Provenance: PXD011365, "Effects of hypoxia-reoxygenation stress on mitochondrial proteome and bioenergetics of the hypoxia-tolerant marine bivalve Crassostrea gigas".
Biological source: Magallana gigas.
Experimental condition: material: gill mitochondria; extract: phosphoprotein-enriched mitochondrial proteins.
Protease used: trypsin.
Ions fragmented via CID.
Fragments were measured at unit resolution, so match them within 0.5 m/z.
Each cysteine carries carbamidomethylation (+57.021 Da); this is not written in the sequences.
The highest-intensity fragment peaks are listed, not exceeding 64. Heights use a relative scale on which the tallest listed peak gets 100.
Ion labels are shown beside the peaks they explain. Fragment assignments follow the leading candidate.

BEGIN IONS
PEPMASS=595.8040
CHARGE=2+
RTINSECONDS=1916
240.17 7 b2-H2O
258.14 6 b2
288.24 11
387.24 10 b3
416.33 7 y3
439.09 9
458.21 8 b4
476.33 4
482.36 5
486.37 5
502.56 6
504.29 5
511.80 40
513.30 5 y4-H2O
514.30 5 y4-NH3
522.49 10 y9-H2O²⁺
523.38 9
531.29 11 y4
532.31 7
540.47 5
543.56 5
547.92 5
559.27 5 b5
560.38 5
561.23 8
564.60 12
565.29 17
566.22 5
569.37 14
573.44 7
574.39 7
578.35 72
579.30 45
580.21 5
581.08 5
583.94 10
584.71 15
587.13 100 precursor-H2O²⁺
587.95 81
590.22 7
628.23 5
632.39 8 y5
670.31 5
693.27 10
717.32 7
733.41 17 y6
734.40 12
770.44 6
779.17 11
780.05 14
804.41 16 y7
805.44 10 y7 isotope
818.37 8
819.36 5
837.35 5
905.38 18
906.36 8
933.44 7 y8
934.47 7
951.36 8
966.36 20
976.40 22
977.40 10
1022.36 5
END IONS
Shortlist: {"[+42.0106]-SQEATTDLKR": 0.99}
Modifications: acetylation on the N-terminus
Calculated monoisotopic mass: 1189.5939 Da
Precursor mass error: -0.4 ppm
Matched intensity: 27%
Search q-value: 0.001
Neutral mass: 1189.593 Da
Residues the ladder does not order: S1-Q2, L8-R10